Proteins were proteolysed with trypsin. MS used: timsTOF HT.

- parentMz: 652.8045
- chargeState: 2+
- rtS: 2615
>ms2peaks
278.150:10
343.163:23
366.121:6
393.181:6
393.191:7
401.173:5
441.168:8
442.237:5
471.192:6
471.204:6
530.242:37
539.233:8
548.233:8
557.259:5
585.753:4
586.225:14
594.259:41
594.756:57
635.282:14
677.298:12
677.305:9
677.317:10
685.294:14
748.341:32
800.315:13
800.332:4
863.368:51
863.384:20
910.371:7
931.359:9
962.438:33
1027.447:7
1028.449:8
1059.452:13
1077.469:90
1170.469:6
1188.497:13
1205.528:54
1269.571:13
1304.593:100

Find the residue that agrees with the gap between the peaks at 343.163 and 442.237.
The step is 99.074; valine (V) has residue mass 99.068 and matches it.

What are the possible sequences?
1. VQDVDAFHDMK | high

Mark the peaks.
1304.593 [p], 1077.469 [y_9], 594.756 [y_10-NH3^2+], 1205.528 [y_10], 863.368 [y_7], 594.259 [y_10-H2O^2+], 530.242 [y_4], 962.438 [y_8], 748.341 [y_6], 343.163 [b_3], 1059.452 [y_9-H2O], 1188.497 [y_10-NH3], 278.150 [y_2], 677.305 [y_5], 539.233 [y_9^2+], 1028.449 [b_9 isotope], 1027.447 [b_9], 393.181 [y_3], 557.259 [b_5], 442.237 [b_4]